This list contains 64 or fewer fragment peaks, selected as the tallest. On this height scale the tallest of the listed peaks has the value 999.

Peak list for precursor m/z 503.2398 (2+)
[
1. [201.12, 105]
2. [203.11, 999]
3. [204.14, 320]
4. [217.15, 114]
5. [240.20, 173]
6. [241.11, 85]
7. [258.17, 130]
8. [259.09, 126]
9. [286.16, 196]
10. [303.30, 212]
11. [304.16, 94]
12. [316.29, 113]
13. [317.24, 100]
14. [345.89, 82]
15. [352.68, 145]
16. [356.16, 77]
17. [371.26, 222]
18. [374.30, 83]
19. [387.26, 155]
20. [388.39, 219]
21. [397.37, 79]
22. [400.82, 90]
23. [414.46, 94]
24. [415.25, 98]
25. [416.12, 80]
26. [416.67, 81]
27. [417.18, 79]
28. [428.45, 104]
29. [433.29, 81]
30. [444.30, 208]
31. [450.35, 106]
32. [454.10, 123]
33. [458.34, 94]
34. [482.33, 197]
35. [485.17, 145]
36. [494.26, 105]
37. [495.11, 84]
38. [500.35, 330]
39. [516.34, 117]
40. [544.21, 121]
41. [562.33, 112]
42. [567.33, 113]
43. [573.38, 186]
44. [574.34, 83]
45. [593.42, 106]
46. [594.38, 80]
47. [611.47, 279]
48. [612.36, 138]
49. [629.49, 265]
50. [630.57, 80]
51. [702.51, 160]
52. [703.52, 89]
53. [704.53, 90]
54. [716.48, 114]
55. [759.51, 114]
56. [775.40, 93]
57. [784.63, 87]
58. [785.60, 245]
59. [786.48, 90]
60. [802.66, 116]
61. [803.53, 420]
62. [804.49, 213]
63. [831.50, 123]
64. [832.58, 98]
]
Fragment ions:
- y2, 203.11
- b7, 803.53
- b7 isotope, 804.49
- y4, 444.30
- b3-H2O, 286.16
- y5, 573.38
- y6, 702.51
- y7, 831.50
- b5-H2O, 544.21
- y3, 316.29
- b5, 562.33
- p-H2O 2+, 494.26
- b4-H2O, 415.25
- y6 isotope, 703.52
- y5 isotope, 574.34
- b4, 433.29
Ranked matches:
  SSEEEKLPS (confidence 0.99)
Mods: none; Elemental formula: C41H68N10O19; Calculated mass: 1004.4662 Da; Precursor mass error: -1.2 ppm

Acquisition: Source species: Arabidopsis thaliana. The sample: genotype: DCS4 overexpression (Flag tag); treatment: immunoprecipitation bait DCS4 (Flag tag). Protein digestion was performed with trypsin. Tandem mass spectra were obtained on Orbitrap Fusion by means of HCD fragmentation. Fragment tolerance: 0.5 m/z.